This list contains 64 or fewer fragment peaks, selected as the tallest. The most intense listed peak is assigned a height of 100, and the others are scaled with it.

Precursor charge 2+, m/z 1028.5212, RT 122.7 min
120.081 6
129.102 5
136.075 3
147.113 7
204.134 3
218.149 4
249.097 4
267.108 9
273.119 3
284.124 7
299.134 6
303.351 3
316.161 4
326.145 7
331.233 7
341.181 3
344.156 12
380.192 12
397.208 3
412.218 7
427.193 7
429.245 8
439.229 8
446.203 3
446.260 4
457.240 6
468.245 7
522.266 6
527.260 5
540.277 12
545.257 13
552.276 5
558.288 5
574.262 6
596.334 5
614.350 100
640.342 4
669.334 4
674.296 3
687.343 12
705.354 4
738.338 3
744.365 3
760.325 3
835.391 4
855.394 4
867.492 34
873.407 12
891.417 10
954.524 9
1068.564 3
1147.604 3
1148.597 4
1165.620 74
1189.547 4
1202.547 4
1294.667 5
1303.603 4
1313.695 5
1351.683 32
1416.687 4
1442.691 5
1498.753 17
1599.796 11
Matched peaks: {"147.113": "y_1 +K", "204.134": "y_2 +G", "545.257": "y_5 +PED", "674.296": "y_6 +E", "1202.547": "y_12", "1303.603": "y_13 +T", "1416.687": "y_14 +L", "267.108": "b_2 +EH", "380.192": "b_3 +I", "527.260": "b_4 +F", "640.342": "b_5 +I", "129.102": "y_1-H2O", "855.394": "y_8-NH3", "249.097": "b_2-H2O", "120.081": "imm(F)"}
Proposed peptide: EHIFILTGTGDVVEPEDGK (strong)
Mods: none | Molecular formula: C91H142N22O32 | Calculated monoisotopic mass: 2055.0161 Da | Error: +5.7 ppm | Intensity explained: 14% | Observed mass: 2055.028 Da | Order not shown by the fragments: E1-H2, G8-V13, P15-D17

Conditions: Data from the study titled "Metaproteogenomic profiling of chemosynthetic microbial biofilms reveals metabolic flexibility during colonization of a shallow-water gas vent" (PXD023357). Conditions of this sample: organism: microbial mat metagenome (Epsilon- and Gammaproteobacteria); material: filamentous microbial biofilm; setting: shallow-water marine gas vent, about 3 m depth; extract: total protein, Laemmli buffer and urea, in-gel trypsin digest; method: label-free nanoLC-MS/MS, C18, Q Exactive HF, data-dependent acquisition. Cleavage enzyme: trypsin.